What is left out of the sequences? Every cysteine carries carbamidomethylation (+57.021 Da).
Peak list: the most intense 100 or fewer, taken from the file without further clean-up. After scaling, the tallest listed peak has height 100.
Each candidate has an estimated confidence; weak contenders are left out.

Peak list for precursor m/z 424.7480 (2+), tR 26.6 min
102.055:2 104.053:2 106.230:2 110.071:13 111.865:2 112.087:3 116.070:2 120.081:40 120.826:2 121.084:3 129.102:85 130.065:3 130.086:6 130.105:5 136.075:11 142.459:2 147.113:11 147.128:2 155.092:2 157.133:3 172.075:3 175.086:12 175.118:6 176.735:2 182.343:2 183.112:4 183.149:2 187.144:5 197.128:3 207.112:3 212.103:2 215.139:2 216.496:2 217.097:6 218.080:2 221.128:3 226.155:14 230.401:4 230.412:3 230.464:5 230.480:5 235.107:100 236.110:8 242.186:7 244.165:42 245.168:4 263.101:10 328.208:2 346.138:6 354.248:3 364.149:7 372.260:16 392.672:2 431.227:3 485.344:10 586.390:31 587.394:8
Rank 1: DFTLKPK
Match confidence: 99%
Runners-up: n/a
Elemental formula: C40H65N9O11; Monoisotopic mass: 847.4804 Da; Mass error: +1.3 ppm; Explained intensity: 77%; Organism: Homo sapiens; Neutral mass: 847.481 Da; Residues whose order the peaks leave open: D1-F2
Ion assignments: 147.113 = y1, 244.165 = y2, 372.260 = y3, 485.344 = y4, 586.390 = y5, 263.101 = b2, 364.149 = b3, 129.102 = y1-H2O, 130.086 = y1-NH3, 226.155 = y2-H2O, 354.248 = y3-H2O, 346.138 = b3-H2O, 235.107 = a2, 187.144 = int TL-CO, 197.128 = int TL-H2O, 215.139 = int TL, 242.186 = int LK, 120.081 = imm. F, 121.084 = imm. F isotope, 130.105 = y1-H2O isotope, 236.110 = a2 isotope, 245.168 = y2 isotope, 587.394 = y5 isotope

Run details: Organism(s): Homo sapiens. Conditions of this sample: strain: HEK293T; material: cells, streptavidin pull-down of biotinylated proteins; treatment: biotin; dose: 500 µM biotin; time: 3 h biotin labelling; medium: DMEM with 10% fetal bovine serum. Enzymatic digestion was performed using trypsin. Mass spectrometer LTQ Orbitrap Velos, fragmentation HCD.